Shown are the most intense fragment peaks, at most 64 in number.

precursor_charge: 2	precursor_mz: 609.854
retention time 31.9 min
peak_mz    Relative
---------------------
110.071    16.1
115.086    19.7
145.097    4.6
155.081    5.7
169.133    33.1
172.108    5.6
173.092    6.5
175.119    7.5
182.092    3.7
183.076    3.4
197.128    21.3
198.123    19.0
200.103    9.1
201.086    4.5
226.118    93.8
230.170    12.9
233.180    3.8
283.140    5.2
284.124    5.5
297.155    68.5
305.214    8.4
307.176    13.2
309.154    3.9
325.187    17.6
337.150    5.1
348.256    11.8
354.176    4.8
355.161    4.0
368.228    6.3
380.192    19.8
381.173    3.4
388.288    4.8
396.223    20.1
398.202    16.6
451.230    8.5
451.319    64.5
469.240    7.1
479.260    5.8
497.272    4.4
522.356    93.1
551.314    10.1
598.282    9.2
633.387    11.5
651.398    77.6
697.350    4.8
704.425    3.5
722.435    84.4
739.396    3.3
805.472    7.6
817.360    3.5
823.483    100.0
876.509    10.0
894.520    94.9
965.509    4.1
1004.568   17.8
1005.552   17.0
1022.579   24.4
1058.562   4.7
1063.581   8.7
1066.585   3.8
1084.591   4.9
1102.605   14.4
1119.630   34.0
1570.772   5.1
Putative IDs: {"VPQATAEAK(+304.21)": "secure"}
Molecular formula: C47[13C]7H92N12[15N]2O17
Calculated mass: 1217.6940 Da
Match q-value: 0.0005
Order taken from the database: none
Ions assigned: 145.097 [internal-AT-CO] | 155.081 [internal-AT-H2O] | 169.133 [a(2)+] | 172.108 [internal-QA-CO] | 173.092 [internal-AT] | 183.076 [internal-AE-H2O] | 197.128 [b(2)+] | 198.123 [internal-PQ-CO] | 200.103 [internal-QA] | 201.086 [internal-AE] | 226.118 [internal-PQ] | 297.155 [internal-PQA] | 305.214 [tag ion] | 307.176 [b(3)-H2O+] | 325.187 [b(3)+] | 368.228 [a(4)+] | 396.223 [b(4)+] | 398.202 [internal-PQAT] | 451.319 [y(1)+] | 469.240 [internal-PQATA] | 479.260 [b(5)-H2O+] | 497.272 [b(5)+] | 522.356 [y(2)+] | 551.314 [y(8)-H2O++] | 598.282 [internal-PQATAE] | 633.387 [y(3)-H2O+] | 651.398 [y(3)+] | 697.350 [b(7)+] | 704.425 [y(4)-H2O+] | 722.435 [y(4)+] | 805.472 [y(5)-H2O+] | 823.483 [y(5)+] | 876.509 [y(6)-H2O+] | 894.520 [y(6)+] | 1004.568 [y(7)-H2O+] | 1005.552 [y(7)-NH3+] | 1022.579 [y(7)+] | 1102.605 [y(8)-NH3+] | 1119.630 [y(8)+]

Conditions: Derived from Rattus norvegicus. Sample conditions: material: hippocampus; time: aged (70 weeks old at start); extract: phosphopeptide enrichment; tmt mix: ethanol gavage and water gavage rats; fraction: 5. The protein sample was treated with trypsin for digestion. Mass spectrometer: Q Exactive HF.